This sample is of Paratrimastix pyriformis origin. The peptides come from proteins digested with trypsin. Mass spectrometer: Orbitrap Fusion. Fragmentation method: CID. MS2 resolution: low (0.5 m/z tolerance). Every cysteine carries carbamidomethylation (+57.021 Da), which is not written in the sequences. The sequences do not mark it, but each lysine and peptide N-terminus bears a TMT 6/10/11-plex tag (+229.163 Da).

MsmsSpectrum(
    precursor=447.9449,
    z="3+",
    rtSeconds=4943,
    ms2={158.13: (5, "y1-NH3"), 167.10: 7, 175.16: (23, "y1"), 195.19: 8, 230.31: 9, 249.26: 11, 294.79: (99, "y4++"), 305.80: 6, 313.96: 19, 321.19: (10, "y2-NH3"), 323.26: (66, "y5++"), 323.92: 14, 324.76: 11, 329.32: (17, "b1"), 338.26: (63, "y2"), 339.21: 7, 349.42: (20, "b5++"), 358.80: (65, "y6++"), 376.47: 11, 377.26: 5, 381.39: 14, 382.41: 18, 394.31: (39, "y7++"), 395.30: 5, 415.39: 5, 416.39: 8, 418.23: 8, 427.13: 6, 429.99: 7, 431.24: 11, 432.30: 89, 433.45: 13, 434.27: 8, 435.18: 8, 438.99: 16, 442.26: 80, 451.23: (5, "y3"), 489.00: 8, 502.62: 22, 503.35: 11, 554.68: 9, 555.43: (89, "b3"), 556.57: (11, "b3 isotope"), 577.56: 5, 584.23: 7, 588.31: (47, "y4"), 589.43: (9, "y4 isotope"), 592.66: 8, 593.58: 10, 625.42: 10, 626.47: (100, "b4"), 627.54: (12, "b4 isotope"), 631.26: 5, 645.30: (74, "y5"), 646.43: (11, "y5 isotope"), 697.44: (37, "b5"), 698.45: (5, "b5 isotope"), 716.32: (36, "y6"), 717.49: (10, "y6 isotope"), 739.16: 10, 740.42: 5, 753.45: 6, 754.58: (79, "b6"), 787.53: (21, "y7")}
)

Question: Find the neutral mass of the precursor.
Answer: The neutral mass is 1340.813 Da, from (m/z − 1.00728) × 3.

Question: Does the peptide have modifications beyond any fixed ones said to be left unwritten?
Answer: Negative.

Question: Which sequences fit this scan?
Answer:
1. VLLAAGHIYR [99%]

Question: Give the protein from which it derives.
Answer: Intraflagellar transport protein 80 (PAPYR_3950, A0ABQ8UN38), residues 772 to 781.

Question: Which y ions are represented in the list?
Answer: y1, y2, y3, y4, y5, y6 and y7.

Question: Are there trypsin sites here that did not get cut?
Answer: None.

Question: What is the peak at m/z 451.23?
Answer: Assignment for m/z 451.23: y3, i.e. the last 3 residues (IYR), charge 1+.